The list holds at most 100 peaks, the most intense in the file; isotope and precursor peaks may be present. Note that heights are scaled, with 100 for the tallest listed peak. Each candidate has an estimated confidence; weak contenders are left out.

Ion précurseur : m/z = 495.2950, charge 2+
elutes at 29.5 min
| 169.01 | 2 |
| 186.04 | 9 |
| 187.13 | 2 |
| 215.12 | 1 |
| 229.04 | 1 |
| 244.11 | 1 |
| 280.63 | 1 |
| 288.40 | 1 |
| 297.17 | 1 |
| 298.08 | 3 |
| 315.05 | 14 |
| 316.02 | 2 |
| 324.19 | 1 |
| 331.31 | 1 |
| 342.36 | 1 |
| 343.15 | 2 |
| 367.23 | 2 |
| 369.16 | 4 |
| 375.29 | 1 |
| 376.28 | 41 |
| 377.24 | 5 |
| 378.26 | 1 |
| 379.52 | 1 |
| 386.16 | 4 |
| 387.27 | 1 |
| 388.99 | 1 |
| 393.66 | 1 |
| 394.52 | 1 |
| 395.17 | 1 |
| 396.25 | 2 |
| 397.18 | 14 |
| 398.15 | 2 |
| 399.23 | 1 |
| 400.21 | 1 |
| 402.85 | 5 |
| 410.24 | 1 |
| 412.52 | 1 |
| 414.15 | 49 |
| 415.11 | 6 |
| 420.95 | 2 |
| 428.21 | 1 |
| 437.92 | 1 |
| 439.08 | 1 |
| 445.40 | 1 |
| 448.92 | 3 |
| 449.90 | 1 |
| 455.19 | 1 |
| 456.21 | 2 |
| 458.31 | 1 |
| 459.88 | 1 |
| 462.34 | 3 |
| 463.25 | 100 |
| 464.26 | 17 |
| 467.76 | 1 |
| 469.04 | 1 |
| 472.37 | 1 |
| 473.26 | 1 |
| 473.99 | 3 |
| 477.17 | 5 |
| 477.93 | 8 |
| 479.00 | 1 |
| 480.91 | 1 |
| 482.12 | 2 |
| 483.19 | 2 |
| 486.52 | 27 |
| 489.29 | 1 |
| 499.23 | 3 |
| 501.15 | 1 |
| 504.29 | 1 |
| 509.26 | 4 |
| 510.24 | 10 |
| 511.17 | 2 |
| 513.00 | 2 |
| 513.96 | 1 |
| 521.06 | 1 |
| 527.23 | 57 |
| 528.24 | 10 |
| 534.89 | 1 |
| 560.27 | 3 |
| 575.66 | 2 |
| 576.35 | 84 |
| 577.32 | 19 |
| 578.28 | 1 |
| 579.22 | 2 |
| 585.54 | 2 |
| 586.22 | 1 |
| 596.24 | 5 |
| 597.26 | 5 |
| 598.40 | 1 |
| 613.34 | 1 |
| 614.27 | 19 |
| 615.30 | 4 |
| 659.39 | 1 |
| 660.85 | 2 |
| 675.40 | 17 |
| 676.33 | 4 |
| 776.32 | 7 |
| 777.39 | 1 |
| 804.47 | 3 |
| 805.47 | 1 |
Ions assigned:
376.28 → y1
463.25 → y2
576.35 → y3
675.40 → y4
804.47 → y5
402.85 → y5++
186.04 → b2
315.05 → b3
414.15 → b4
527.23 → b5
614.27 → b6
169.01 → b2-NH3
298.08 → b3-NH3
396.25 → b4-H2O
397.18 → b4-NH3
509.26 → b5-H2O
510.24 → b5-NH3
596.24 → b6-H2O
386.16 → a4
499.23 → a5
486.52 → precursor-H2O++
377.24 → y1 M+1
398.15 → b4-NH3 M+1
415.11 → b4 M+1
464.26 → y2 M+1
511.17 → b5-NH3 M+1
528.24 → b5 M+1
577.32 → y3 M+1
615.30 → b6 M+1
676.33 → y4 M+1
805.47 → y5 M+1
Best candidate: ANEVISK[+229.1629]
Confidence: near certain
Modified residues: a TMT 6/10/11-plex tag on K7 | Formula: C40[13C]4H77N10[15N]O14 | Calculated monoisotopic mass: 988.5756 Da | Mass error: -0.2 ppm | Intensity explained: 83% | Bond coverage: 5 of 6 | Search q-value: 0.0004 | Protein match: T-complex protein 1 subunit theta (CCT8, P50990) | Position in protein: 460-466 | Order not fixed by the main ion series: A1-N2

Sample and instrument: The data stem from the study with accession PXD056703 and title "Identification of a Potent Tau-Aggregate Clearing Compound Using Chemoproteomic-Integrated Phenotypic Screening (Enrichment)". Species: Homo sapiens. Sample conditions: strain: SH-SY5Y; material: cell lysate; extract: streptavidin enrichment of probe-labelled proteins. The protease used was trypsin. Fragmentation was carried out by CID, with Orbitrap Fusion Lumos as the instrument. Fragment tolerance: 0.5 m/z.